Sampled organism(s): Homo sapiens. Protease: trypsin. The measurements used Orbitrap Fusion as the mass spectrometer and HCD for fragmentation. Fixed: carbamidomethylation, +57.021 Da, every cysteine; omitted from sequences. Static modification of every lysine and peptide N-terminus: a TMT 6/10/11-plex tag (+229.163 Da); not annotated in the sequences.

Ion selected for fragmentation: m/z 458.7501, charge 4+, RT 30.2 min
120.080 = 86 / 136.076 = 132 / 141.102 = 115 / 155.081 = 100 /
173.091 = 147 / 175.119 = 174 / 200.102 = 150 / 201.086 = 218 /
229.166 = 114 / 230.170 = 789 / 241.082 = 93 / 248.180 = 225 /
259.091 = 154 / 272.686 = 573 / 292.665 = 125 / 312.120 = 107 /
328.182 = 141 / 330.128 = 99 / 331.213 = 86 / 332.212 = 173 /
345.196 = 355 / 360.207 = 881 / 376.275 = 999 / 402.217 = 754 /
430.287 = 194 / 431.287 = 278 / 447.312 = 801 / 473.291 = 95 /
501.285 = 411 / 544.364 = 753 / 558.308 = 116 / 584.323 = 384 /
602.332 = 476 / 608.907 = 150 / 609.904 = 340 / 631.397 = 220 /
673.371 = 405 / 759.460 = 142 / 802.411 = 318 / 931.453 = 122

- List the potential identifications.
  GDVTAEEAAGASPAK (firm)

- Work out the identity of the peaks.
  * 155.081 = int TA-H2O
* 173.091 = int TA
* 200.102 = int AAG
* 201.086 = int AE
* 230.170 = cleaved tag
* 241.082 = int EE-H2O
* 259.091 = int EE
* 272.686 = y3^2
* 312.120 = int AEE-H2O
* 330.128 = int AEE
* 376.275 = y1
* 402.217 = b2
* 430.287 = y2-NH3
* 447.312 = y2
* 473.291 = a3
* 501.285 = b3
* 544.364 = y3
* 584.323 = b4-H2O
* 602.332 = b4
* 631.397 = y4
* 673.371 = b5
* 759.460 = y6
* 802.411 = b6
* 931.453 = b7